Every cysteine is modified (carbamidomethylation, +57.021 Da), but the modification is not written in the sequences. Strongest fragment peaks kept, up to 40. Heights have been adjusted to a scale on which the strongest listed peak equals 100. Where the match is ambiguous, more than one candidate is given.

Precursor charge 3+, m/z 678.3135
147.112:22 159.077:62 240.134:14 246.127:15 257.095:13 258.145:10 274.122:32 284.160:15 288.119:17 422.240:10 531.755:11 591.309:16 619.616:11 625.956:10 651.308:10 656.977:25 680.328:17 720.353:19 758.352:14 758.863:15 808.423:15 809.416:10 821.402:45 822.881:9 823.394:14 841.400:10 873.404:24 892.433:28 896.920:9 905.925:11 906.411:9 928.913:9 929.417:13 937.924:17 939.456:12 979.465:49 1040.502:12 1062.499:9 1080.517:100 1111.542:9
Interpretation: SAETEKEM(ox)ATMKEEFQK
Match probability: 99%
Other contenders: none
Modifications: oxidation on M8
Calculated monoisotopic mass: 2031.9129 Da
Mass error: +2.8 ppm
Backbone bonds with an ion: 11 of 16
Peak annotations:
147.112: y1
422.240: y3
680.328: y5
808.423: y6
939.456: y7
1040.502: y8
1111.542: y9
758.352: y12²⁺
822.881: y13²⁺
873.404: y14²⁺
937.924: y15²⁺
159.077: b2
288.119: b3
258.145: y2-NH3
841.400: y14-CH4SO²⁺
905.925: y15-CH4SO²⁺
928.913: y15-H2O²⁺
929.417: y15-NH3²⁺
656.977: precursor-CH4SO³⁺

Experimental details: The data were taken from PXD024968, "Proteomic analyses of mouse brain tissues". The sample originates from Mus musculus. Enzyme: trypsin. Instrument: Q Exactive HF (fragmentation by HCD).